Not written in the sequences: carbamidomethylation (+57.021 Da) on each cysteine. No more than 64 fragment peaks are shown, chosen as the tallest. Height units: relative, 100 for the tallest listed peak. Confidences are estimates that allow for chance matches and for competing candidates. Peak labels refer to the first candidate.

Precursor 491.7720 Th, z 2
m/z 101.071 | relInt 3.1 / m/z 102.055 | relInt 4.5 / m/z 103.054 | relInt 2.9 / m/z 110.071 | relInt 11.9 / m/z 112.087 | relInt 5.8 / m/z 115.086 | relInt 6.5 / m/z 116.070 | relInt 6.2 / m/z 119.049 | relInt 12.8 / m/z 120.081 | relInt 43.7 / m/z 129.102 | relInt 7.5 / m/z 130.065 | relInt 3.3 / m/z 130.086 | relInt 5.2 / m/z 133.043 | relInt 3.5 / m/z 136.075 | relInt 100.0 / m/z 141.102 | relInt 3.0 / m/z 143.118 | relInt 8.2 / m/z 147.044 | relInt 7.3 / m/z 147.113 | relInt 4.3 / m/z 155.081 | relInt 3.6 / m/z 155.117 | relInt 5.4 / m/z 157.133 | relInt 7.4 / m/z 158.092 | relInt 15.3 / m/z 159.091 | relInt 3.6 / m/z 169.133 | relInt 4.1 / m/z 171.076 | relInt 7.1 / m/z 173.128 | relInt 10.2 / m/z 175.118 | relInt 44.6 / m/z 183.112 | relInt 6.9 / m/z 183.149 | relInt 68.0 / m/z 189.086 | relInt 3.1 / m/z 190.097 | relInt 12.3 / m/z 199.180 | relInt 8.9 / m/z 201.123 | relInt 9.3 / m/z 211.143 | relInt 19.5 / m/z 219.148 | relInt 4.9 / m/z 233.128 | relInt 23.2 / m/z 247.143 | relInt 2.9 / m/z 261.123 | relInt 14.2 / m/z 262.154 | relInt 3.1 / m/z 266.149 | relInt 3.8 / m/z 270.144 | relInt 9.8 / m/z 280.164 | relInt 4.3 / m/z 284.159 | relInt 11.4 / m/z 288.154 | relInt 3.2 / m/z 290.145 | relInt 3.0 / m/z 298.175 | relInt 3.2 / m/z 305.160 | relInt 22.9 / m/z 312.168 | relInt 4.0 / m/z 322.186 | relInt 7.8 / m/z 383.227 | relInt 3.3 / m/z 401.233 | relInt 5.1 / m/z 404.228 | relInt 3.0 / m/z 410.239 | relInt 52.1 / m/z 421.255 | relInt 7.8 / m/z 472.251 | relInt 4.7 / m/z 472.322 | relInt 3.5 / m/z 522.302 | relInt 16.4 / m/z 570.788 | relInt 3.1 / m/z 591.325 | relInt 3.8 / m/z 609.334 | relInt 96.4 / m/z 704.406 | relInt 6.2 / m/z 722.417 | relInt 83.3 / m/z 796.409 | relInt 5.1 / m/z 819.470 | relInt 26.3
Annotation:
y1 +R: 175.118
y2 +F: 322.186
y3 +V: 421.255
y4 +T: 522.302
y5 +S: 609.334
y6 +L: 722.417
y7 +P: 819.470
y7 2+: 410.239
b2 +YP: 261.123
y1-NH3: 158.092
y2-NH3: 305.160
y3-NH3: 404.228
y5-H2O: 591.325
y6-H2O: 704.406
y7-H2O 2+: 401.233
a2: 233.128
internal ST-H2O: 171.076
internal LS-CO: 173.128
internal LS-H2O: 183.112
internal PL-CO: 183.149
internal ST: 189.086
internal LS: 201.123
internal PL: 211.143
internal VF-CO: 219.148
internal VF: 247.143
internal STV-H2O: 270.144
internal PLS-H2O: 280.164
internal STV: 288.154
internal PLS: 298.175
immonium R-NH3: 112.087
immonium F: 120.081
immonium Y: 136.075
Candidates:
- YPLSTVFR | very high
PTMs: none | Formula: C47H71N11O12 | Explained intensity: 80% | Bonds covered: 7 of 7 | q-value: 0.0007 | Species: Brugia malayi | Measured neutral mass: 981.529 Da | Stretches of unproven order: none

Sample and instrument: The sample was taken from Brugia malayi. The sample: material: microfilariae; time: microfilariae; treatment: PNGase F deglycosylation in 18O water; extract: total tryptic peptides (no enrichment). Proteolysis was carried out with trypsin. Acquisition details: instrument Q Exactive, fragmentation HCD.